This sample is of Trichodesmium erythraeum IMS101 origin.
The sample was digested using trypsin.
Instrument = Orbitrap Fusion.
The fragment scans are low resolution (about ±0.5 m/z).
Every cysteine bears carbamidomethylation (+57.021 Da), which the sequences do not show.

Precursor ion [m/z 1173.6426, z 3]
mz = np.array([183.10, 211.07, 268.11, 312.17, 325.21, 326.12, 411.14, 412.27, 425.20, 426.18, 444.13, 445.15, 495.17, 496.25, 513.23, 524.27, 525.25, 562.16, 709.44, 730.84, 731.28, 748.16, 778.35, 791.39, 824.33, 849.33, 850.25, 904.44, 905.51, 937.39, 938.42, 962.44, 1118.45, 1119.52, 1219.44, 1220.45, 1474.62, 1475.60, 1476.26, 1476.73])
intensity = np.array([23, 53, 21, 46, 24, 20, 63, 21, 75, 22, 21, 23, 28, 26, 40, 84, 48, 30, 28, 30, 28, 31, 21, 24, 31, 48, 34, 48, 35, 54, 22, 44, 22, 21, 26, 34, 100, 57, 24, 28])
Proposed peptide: VPTIIPVAISNQNIFNPLLPSATGVITSVEDNGK
Reliability: 0.90
PTMs: none
Molecular formula: C158H260N40O50
Theoretical neutral mass: 3517.9032 Da
Precursor error: +0.8 ppm
Explained intensity: 51%
Species: Trichodesmium erythraeum
Measured neutral mass: 3517.906 Da
Annotation:
562.16 y5
748.16 y7
849.33 y8
425.20 y8 2+
962.44 y9
1118.45 y11
1219.44 y12
1474.62 y15
411.14 b4
524.27 b5
791.39 b8
904.44 b9
730.84 b14 2+
412.27 b4 isotope
905.51 b9 isotope
1475.60 y15 isotope